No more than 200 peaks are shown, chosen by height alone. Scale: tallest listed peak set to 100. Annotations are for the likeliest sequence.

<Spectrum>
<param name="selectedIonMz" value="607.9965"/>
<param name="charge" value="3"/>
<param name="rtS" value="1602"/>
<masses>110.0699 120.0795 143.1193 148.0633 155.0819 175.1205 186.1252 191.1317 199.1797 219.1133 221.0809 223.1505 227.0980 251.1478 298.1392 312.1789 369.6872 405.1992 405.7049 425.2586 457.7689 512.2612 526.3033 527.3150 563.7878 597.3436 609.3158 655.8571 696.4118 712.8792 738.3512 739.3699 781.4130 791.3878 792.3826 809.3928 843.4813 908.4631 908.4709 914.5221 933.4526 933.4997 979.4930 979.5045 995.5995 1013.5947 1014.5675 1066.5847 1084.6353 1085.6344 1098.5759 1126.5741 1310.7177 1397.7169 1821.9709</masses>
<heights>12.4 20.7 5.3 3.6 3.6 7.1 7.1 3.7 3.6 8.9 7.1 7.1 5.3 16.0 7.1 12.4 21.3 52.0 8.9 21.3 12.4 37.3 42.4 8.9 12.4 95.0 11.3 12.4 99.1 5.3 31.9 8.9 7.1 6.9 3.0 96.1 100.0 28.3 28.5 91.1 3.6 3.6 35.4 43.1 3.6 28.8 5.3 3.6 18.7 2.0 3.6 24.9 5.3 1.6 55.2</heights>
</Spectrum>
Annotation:
110.0699: imm. H
120.0795: imm. F
175.1205: y(1)
219.1133: int AF
251.1478: b(2)
298.1392: int PEA
312.1789: y(2)
369.6872: b(6)(2+)
405.1992: b(7)(2+)
405.7049: b(7)(2+) M+1
425.2586: y(3)
457.7689: y(8)(2+)
512.2612: b(4)
526.3033: y(4)
563.7878: b(10)(2+)
597.3436: y(5)
655.8571: y(12)(2+)
696.4118: y(6)
712.8792: y(13)(2+)
738.3512: b(6)
791.3878: b(7)-H2O
809.3928: b(7)
843.4813: y(7)
908.4631: b(8)
914.5221: y(8)
979.5045: b(9)
1013.5947: y(9)
1084.6353: y(10)
1085.6344: y(10) M+1
1098.5759: a(10)
1126.5741: b(10)
1310.7177: y(12)
1397.7169: b(13)
1821.9709: p
Hits:
1. HIFNPEAVAFVATLHR	99%
Molecular formula: C85H128N24O21 | Monoisotopic mass: 1820.9686 Da | Precursor error: -0.5 ppm | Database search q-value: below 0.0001 | Measured neutral mass: 1820.968 Da | Order not shown by the fragments: H1-I2, P5-E6

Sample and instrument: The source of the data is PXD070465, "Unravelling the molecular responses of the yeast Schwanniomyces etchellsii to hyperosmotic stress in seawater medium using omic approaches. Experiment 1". Sample conditions: organism: Schwanniomyces etchellsii; strain: CECT 11406; material: yeast cells. The digest was prepared with trypsin. Acquisition instrument: TripleTOF 6600+.